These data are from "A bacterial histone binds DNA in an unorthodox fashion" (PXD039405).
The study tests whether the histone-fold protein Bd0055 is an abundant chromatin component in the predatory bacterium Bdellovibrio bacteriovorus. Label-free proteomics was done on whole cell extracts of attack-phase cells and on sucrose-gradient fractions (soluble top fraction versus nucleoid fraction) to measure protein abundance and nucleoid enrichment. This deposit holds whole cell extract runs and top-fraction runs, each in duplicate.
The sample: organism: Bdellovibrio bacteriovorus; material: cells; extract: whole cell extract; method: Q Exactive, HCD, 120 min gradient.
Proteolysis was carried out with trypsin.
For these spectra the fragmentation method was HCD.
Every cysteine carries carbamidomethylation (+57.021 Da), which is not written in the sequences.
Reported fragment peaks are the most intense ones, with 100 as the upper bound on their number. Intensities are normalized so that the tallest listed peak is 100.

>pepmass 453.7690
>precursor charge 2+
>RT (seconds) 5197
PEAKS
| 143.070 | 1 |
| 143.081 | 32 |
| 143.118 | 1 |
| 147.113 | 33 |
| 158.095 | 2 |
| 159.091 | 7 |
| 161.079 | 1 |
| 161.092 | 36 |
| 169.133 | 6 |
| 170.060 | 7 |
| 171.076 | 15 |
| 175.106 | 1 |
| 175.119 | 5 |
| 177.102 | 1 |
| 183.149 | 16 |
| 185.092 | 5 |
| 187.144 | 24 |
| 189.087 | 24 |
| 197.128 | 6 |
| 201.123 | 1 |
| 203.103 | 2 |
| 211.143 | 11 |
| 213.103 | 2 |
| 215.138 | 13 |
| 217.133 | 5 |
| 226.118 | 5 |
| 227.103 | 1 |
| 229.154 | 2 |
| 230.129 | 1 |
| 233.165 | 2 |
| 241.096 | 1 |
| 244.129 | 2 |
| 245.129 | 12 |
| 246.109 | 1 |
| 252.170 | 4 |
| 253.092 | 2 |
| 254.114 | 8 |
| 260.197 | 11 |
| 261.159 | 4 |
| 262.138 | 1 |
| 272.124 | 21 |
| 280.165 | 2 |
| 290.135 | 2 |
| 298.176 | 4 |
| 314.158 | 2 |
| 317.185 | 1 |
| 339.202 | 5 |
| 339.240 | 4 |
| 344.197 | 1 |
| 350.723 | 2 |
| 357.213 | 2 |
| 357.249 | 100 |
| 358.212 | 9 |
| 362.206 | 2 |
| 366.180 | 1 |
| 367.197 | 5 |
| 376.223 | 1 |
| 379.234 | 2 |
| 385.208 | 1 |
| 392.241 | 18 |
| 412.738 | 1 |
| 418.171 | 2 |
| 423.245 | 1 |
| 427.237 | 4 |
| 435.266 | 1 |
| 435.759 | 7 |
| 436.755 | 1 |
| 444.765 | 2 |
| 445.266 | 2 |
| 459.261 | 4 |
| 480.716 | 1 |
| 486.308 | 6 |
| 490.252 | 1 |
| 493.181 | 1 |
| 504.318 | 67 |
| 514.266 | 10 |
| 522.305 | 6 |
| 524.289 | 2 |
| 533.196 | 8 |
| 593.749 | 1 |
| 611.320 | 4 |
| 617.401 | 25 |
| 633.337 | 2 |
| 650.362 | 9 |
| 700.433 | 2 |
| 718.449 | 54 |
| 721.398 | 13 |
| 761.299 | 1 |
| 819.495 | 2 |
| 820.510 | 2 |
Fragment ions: y1 at 147.113 | a2 at 161.092 | b2-H2O at 171.076 | int TT-CO at 175.106 | int PI-CO at 183.149 | int TT-H2O at 185.092 | int TI-CO at 187.144 | b2 at 189.087 | int TI-H2O at 197.128 | int TT at 203.103 | int PI at 211.143 | int TI at 215.138 | int FP-CO at 217.133 | int IF-CO at 233.165 | int FP at 245.129 | y2 at 260.197 | int IF at 261.159 | a3 at 262.138 | b3-H2O at 272.124 | b3 at 290.135 | y3-H2O at 339.240 | int TIF-H2O at 344.197 | y6-H2O²⁺ at 350.723 | y3 at 357.249 | int IFP at 358.212 | int TIF at 362.206 | b4-H2O at 385.208 | p-H2O²⁺ at 444.765 | int TIFP at 459.261 | y4-H2O at 486.308 | y4 at 504.318 | y5 at 617.401 | y6-H2O at 700.433 | y6 at 718.449 | y7 at 819.495
Proposed peptides:
- STTIFPIK (99%)
Modified residues: none
Formula: C43H71N9O12
Intensity explained: 71%
Bonds covered: 7 of 7
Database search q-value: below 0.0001
From protein: Succinylglutamic semialdehyde dehydrogenase (astD, Q6MRF6)
Position in protein: 2-9
Organism: Bdellovibrio bacteriovorus
Stretches of unproven order: none